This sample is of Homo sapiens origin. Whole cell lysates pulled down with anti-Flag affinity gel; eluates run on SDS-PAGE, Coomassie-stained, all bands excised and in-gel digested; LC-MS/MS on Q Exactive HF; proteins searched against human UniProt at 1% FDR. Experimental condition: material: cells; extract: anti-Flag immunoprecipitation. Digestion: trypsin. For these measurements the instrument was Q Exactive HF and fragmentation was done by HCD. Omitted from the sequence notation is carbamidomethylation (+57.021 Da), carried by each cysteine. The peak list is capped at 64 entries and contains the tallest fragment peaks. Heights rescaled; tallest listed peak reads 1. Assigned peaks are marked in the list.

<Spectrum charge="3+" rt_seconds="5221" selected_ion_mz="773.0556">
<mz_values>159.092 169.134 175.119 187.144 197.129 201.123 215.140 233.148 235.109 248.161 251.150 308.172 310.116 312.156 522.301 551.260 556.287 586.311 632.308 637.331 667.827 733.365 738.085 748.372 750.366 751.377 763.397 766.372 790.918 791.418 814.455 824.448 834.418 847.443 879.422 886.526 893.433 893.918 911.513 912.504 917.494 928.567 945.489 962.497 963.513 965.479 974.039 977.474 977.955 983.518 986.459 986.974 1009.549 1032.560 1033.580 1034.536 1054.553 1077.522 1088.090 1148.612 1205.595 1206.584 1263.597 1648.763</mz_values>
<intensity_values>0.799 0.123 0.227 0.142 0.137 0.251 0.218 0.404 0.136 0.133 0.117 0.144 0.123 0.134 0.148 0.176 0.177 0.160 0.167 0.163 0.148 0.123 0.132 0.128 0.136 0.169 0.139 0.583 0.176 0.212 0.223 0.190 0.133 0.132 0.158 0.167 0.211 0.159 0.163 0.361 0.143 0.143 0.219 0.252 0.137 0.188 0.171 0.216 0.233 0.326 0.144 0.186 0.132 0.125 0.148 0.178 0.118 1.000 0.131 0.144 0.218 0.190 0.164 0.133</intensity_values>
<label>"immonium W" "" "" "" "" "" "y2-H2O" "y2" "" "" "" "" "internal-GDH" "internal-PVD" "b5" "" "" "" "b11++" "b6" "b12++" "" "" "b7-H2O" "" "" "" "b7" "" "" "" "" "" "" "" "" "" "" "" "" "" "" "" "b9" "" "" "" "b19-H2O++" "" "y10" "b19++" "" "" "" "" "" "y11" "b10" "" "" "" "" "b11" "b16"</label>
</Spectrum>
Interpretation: GITLHDEPVDWAAAGDHVSLTL, 90%
Formula: C103H157N27O34; Mass error: +2.7 ppm; Matched intensity: 41%; Cleavages seen: 10 of 21; Source protein: HBS1-like protein (HBS1L, Q9Y450); Taxon: Homo sapiens; Neutral mass: 2316.145 Da; Order not shown by the fragments: G1-H5, P8-V9, A13-D16, H17-S19, T21-L22